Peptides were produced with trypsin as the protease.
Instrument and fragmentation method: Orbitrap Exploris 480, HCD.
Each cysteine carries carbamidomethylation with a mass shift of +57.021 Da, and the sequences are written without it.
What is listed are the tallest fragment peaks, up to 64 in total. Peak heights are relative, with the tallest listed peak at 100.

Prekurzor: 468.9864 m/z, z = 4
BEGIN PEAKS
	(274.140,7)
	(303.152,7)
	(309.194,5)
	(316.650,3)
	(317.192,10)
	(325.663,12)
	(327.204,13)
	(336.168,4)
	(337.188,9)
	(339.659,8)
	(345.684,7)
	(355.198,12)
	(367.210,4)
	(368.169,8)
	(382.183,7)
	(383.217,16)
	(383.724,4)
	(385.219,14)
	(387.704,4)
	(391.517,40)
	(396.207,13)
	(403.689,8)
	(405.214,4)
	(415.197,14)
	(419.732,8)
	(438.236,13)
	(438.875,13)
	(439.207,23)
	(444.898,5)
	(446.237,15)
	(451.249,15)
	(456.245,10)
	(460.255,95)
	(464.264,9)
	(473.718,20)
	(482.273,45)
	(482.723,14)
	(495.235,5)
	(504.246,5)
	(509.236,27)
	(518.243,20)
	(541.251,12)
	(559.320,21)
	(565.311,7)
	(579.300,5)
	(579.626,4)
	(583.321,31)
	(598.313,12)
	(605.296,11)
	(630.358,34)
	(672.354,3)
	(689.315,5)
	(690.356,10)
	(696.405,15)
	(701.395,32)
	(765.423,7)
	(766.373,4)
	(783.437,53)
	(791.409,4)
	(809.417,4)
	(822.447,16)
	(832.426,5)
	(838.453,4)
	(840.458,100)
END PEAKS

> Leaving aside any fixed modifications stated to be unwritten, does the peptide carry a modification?
No, nothing to report.

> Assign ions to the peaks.
y3 at 317.19, y4 at 446.24, y5 at 559.32, y6 at 630.36, y7 at 701.40, y8 at 838.45, y8++ at 419.73, y13++ at 598.31, y14+++ at 444.90, b5 at 541.25, b6++ at 339.66, b7++ at 368.17, b8++ at 403.69, b9++ at 439.21, b10++ at 482.72, b11++ at 518.24, b12+++ at 391.52, b13+++ at 415.20, b14+++ at 438.88, b10-H2O++ at 473.72, b11-H2O++ at 509.24

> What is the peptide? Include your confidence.
HGFQAHGAASAHAALEAAR (99%)